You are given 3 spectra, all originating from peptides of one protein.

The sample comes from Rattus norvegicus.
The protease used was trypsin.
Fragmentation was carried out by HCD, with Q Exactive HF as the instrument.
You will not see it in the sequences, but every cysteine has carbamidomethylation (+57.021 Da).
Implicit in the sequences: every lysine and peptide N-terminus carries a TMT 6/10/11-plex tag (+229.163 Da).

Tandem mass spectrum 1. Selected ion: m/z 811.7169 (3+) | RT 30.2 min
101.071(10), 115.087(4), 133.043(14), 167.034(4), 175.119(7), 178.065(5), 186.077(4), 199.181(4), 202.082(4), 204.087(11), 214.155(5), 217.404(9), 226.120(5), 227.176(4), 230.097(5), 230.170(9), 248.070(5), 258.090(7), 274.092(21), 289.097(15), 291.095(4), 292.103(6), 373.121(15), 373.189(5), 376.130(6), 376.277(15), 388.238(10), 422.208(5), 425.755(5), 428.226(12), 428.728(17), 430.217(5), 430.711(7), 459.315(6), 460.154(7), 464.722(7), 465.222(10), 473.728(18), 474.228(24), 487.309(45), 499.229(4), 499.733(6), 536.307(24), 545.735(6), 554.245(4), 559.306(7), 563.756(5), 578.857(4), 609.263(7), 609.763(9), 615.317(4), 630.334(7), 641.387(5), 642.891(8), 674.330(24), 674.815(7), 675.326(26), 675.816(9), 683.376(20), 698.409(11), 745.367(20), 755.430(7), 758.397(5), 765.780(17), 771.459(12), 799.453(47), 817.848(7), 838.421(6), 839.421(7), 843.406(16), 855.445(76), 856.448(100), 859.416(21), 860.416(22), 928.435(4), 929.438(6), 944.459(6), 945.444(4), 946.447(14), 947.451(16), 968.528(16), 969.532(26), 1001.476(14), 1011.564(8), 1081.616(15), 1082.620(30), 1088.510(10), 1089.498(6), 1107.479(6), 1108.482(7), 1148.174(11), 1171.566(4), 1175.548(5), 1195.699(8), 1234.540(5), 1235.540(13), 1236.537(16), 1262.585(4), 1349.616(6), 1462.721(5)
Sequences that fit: {"GTVPGGTPCDSSSGTCFCK": "99%"}
Labelled peaks:
799.453 b7
487.309 b3
536.307 y2
683.376 y3
843.406 y4
373.121 int. PCD
376.277 y1
1001.476 y6
133.043 immonium C(cam)
771.459 a7
698.409 b6
1088.510 y7
388.238 b2
230.170 tag ion
460.154 int. PCDS
817.848 y12++
459.315 a3
944.459 y5
1175.548 y8
422.208 y4++
641.387 b5
1262.585 y9
1171.566 b10

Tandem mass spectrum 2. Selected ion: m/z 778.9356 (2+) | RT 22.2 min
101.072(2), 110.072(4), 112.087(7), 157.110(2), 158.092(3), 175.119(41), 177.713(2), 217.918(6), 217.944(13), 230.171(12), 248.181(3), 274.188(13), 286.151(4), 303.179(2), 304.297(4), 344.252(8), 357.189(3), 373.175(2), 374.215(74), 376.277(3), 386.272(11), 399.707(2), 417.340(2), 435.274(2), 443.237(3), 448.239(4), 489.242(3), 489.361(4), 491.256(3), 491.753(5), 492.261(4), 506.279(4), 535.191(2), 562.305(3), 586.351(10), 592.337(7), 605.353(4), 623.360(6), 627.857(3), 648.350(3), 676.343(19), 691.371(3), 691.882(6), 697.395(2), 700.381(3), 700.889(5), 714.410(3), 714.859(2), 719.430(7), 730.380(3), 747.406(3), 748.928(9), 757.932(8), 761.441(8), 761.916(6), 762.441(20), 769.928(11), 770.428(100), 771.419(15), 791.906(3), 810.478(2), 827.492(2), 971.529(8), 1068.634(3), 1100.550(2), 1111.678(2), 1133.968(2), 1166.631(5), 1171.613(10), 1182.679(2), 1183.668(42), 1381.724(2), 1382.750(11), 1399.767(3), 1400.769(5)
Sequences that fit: {"RAEQLLQDAQR": "90%"}
Labelled peaks:
770.428 precursor-NH3++
374.215 y3
1183.668 b8
175.119 y1
230.171 tag ion
386.272 b1
769.928 precursor-H2O++
1382.750 b10
586.351 b3
1171.613 y10
971.529 y8
112.087 immonium R-NH3
592.337 b8++
691.882 b10++
1166.631 b8-NH3
286.151 y2-NH3
714.410 b4
1068.634 b7
730.380 y6
158.092 y1-NH3
357.189 y3-NH3
627.857 b9++
489.242 y4
827.492 b5
1100.550 y9
101.072 immonium Q
810.478 b5-NH3
303.179 y2
697.395 b4-NH3
157.110 y1-H2O

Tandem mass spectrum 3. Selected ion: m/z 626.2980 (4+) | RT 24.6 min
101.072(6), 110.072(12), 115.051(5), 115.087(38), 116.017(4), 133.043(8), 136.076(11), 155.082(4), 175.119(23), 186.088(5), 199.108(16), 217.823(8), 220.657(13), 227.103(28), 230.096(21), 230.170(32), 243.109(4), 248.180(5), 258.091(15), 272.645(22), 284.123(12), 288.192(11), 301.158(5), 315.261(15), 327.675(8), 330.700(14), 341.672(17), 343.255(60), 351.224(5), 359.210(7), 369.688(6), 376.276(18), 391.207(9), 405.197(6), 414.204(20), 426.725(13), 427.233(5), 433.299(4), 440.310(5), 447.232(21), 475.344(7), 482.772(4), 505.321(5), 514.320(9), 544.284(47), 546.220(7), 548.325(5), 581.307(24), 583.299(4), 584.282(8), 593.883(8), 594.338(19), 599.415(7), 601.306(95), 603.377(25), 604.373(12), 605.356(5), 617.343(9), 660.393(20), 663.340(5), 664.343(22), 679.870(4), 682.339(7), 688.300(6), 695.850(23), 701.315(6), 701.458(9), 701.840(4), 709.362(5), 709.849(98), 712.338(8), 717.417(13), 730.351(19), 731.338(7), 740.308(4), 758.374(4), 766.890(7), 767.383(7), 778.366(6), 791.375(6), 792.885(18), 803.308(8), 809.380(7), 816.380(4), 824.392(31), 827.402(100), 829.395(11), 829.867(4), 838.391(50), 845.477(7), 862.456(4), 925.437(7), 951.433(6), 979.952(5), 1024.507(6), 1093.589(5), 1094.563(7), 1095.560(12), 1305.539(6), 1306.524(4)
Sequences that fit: {"LPYGGQCRPCPCPEGPGSQR": "99%"}
Labelled peaks:
827.402 y8
709.849 b10++
601.306 y6
343.255 b1
838.391 b12++
544.284 y5
230.170 tag ion
227.103 int. PE
603.377 b3
581.307 b8++
175.119 y1
272.645 y5++
230.096 int. PC-CO
447.232 y4
660.393 b4
414.204 y8++
730.351 y7
199.108 int. PE-CO
315.261 a1
258.091 int. PC
717.417 b5
284.123 int. PEG
829.395 b12-H2O++
136.076 immonium Y
712.338 y7-H2O
133.043 immonium C(cam)
584.282 y6-NH3
845.477 b6
951.433 b14++
405.197 y8-H2O++
688.300 y18+++
101.072 immonium Q
979.952 b15++
440.310 b2
301.158 y6++
186.088 int. GQ
115.051 int. GG
155.082 int. GP
829.867 b12-NH3++
583.299 y6-H2O
758.374 b11++
243.109 int. GGQ

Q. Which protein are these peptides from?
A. Laminin subunit beta-2 (Lamb2, P15800).